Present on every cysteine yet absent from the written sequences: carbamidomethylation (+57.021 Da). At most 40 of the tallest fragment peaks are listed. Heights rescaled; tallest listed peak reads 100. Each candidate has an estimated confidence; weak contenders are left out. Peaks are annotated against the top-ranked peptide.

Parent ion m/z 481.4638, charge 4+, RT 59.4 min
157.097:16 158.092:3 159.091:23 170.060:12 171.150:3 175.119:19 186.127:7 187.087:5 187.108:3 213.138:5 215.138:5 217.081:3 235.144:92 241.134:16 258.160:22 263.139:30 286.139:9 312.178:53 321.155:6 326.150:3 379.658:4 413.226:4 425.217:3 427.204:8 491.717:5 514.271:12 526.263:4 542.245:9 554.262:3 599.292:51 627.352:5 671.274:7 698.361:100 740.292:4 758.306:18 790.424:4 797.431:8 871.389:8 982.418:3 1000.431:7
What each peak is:
| m/z | ion |
|---|---|
| 158.092 | y1-NH3 |
| 175.119 | y1 |
| 258.160 | y2-H2O |
| 413.226 | y3 |
| 514.271 | y4 |
| 627.352 | y5 |
| 790.424 | y6 |
Candidate: GGDVM(ox)HDEFEYLTHTR
Assignment confidence: probable, 90%
Other contenders: none
Modified residues: oxidation on M5
Molecular formula: C82H119N23O29S
Theoretical neutral mass: 1921.8265 Da
Cleavages seen: 5 of 15
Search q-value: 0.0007
Species: Cupriavidus metallidurans
Measured neutral mass: 1921.826 Da
Residues whose order the peaks leave open: G1-E10, H14-T15

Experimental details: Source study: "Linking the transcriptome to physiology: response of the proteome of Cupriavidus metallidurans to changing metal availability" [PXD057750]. Material from Cupriavidus metallidurans CH34 was analysed. Sample conditions: medium: Tris-buffered mineral salt medium with sodium gluconate. The enzyme used for digestion was trypsin. Tandem mass spectra were obtained on Orbitrap Exploris 480 by means of HCD fragmentation.